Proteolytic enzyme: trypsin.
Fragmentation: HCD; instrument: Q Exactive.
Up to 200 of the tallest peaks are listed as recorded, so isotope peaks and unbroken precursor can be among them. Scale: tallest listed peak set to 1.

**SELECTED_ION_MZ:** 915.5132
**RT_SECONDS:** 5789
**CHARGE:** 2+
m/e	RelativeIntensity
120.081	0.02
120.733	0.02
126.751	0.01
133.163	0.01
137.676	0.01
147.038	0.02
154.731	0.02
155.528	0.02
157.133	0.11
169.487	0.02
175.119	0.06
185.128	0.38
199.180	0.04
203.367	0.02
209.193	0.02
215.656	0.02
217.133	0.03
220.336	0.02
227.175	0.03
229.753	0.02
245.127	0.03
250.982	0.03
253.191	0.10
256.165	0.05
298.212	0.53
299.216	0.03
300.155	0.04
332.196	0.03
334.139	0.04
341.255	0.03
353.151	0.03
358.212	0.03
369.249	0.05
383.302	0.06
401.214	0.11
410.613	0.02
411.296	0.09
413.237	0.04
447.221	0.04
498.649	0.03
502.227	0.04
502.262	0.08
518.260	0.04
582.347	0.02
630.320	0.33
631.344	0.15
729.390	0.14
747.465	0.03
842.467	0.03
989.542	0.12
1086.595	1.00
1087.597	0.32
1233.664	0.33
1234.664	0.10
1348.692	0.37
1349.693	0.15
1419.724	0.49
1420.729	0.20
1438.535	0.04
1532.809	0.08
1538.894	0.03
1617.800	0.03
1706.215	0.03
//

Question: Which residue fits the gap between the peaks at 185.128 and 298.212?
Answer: The distance between the peaks is 113.084, which fits the residue mass of leucine or isoleucine (L/I), 113.084.

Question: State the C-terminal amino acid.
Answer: Arginine, written R.

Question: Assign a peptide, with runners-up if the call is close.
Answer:
1. ALLIADFPFLVGATPER - near certain

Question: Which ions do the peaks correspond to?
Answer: [(175.119, "y1 +R"), (401.214, "y3 +PE"), (502.262, "y4 +T"), (630.320, "y6 +GA"), (729.390, "y7 +V"), (842.467, "y8 +L"), (989.542, "y9 +F"), (1086.595, "y10 +P"), (1233.664, "y11 +F"), (1348.692, "y12 +D"), (1419.724, "y13 +A"), (1532.809, "y14 +I"), (185.128, "b2 +AL"), (298.212, "b3 +L"), (411.296, "b4 +I"), (157.133, "a2"), (383.302, "a4"), (199.180, "int(LL-CO)"), (217.133, "int(FP-CO)"), (227.175, "int(LL)"), (245.127, "int(FP)"), (300.155, "int(IAD)"), (334.139, "int(ADF)"), (358.212, "int(PFL)"), (413.237, "int(LIAD)"), (447.221, "int(IADF)"), (120.081, "F immonium"), (299.216, "b3 13C"), (1087.597, "y10 13C"), (1234.664, "y11 13C"), (1349.693, "y12 13C"), (1420.729, "y13 13C")]

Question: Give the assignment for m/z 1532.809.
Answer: Peak at m/z 1532.809, assigned y14: the last 14 residues (IADFPFLVGATPER), charge 1+.

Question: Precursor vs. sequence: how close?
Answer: The expected m/z is 915.5116, making the error +1.7 ppm.